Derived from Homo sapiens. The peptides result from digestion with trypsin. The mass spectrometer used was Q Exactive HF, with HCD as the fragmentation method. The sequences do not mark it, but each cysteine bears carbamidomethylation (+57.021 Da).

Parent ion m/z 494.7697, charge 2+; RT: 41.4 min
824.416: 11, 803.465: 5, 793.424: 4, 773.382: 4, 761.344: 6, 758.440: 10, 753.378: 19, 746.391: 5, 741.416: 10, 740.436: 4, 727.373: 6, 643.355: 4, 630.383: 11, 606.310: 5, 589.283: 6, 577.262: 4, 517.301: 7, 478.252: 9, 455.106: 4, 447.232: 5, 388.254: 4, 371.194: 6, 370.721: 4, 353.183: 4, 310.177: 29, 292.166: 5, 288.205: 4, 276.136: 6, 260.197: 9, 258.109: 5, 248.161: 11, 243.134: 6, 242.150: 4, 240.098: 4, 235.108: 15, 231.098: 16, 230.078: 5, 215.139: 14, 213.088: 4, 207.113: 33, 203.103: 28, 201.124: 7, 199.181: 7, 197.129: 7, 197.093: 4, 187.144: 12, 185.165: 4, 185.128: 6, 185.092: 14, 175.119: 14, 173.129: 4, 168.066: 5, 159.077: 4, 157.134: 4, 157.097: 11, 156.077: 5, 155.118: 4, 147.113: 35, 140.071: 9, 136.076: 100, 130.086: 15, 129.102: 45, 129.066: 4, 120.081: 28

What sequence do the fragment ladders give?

A precursor at m/z 494.7697 with charge 2+ means a neutral mass of 987.525 Da.

With water plus a proton (19.018) as the starting point, the y ladder from the C-terminus reads:
y1 147.113: +128.095 = K
y2 260.197: +113.084 = L/I
y3 388.254: +128.057 = Q
y4 517.301: +129.047 = E
y5 630.383: +113.082 = L/I
y6 758.440: +128.057 = Q
What is left from the last y ion to MH+: 230.09 = a gap that could be E + T, or M + V

So far the sequence reads <gap 230.09>QLEQLK, with masses in place of the unread parts. L = Leu or Ile.

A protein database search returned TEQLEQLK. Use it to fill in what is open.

- TE: calculated 230.090, observed 230.09
Peptide mass: 987.524 Da (calculated).

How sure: firm
What each peak is: 129.10 (y1-H2O), 147.11 (y1), 203.10 (a2), 231.10 (b2), 130.09 (y1-NH3), 824.42 (b7-H2O), 630.38 (y5), 741.42 (y6-NH3), 758.44 (y6), 260.20 (y2), 517.30 (y4), 371.19 (EQL internal), 388.25 (y3), 213.09 (b2-H2O), 740.44 (y6-H2O), 353.18 (EQL-H2O internal), 370.72 (y6-H2O++)